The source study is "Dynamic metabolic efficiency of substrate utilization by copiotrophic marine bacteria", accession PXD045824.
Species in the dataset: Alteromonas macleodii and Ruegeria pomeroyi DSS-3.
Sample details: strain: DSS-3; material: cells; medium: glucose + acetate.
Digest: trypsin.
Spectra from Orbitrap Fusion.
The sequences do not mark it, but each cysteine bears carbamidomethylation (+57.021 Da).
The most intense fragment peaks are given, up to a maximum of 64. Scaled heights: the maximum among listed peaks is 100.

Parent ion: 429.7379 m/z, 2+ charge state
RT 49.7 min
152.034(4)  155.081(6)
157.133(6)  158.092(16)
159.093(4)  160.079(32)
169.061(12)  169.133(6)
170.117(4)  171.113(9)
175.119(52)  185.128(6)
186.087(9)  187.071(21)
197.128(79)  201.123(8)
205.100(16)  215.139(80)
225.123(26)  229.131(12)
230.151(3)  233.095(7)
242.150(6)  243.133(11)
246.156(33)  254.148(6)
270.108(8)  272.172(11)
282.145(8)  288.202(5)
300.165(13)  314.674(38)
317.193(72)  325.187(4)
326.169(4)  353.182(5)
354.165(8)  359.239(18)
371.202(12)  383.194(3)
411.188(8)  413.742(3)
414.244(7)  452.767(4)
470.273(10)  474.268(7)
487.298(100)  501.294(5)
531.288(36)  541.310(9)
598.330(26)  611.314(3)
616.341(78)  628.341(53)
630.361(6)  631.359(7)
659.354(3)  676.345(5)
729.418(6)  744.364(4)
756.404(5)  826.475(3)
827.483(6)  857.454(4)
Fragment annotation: 157.133 = LA-CO internal, 158.092 = y1-NH3, 169.061 = EG-H2O internal, 171.113 = GL internal, 175.119 = y1, 185.128 = LA internal, 187.071 = EG internal, 215.139 = a2, 225.123 = b2-H2O, 229.131 = y2-NH3, 242.150 = GLA internal, 243.133 = b2, 246.156 = y2, 300.165 = y3-NH3, 317.193 = y3, 354.165 = b3-H2O, 411.188 = b4-H2O, 470.273 = y5-NH3, 487.298 = y5, 598.330 = y6-H2O, 616.341 = y6, 729.418 = y7
Best hit: ELEGLAAR
Probability: 0.99
PTMs: none | Molecular formula: C36H63N11O13 | Explained intensity: 57% | Bonds covered: 6 of 7 | Species: Ruegeria pomeroyi | Observed mass: 857.461 Da